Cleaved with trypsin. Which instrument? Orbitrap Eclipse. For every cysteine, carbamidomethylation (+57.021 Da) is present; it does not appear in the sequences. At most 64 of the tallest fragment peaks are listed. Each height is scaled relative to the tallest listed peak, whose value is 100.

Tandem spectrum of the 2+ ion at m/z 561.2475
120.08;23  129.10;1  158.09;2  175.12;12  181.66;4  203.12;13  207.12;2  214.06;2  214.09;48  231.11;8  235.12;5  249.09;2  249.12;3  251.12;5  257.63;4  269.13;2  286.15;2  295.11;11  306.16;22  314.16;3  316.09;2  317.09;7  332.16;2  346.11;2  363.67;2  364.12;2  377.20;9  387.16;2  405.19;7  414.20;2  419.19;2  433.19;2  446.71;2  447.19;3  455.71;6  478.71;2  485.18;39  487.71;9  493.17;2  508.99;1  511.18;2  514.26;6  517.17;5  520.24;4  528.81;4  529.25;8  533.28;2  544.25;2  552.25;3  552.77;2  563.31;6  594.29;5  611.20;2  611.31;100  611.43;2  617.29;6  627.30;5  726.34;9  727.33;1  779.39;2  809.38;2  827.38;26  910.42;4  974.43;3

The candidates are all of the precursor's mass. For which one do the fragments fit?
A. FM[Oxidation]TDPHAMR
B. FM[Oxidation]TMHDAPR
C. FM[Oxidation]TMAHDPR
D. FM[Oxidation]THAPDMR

Selected: A, FM[Oxidation]TDPHAMR. The number of matched b and y ions is 14 for A, 8 for B, 8 for C and 9 for D.

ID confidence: 99%
Annotation: [(611.31, "y5"), (827.38, "y7"), (120.08, "immonium F"), (306.16, "y2"), (175.12, "y1"), (295.11, "b2"), (487.71, "y8++"), (377.20, "y3"), (726.34, "y6"), (529.25, "precursor-CH4SO++"), (231.11, "b2-CH4SO"), (405.19, "y7-H2O++"), (514.26, "y4"), (455.71, "y8-CH4SO++"), (594.29, "y5-NH3"), (235.12, "int. PH"), (910.42, "y8-CH4SO"), (257.63, "y4++"), (974.43, "y8"), (447.19, "b4-CH4SO"), (552.25, "precursor-H2O++"), (511.18, "b4"), (249.09, "int. M[Oxidation]T"), (332.16, "b3-CH4SO"), (364.12, "int. M[Oxidation]TD"), (809.38, "y7-H2O"), (478.71, "y8-H2O++"), (207.12, "int. PH-CO"), (158.09, "y1-NH3"), (363.67, "y6++"), (414.20, "y7++"), (346.11, "int. M[Oxidation]TD-H2O")]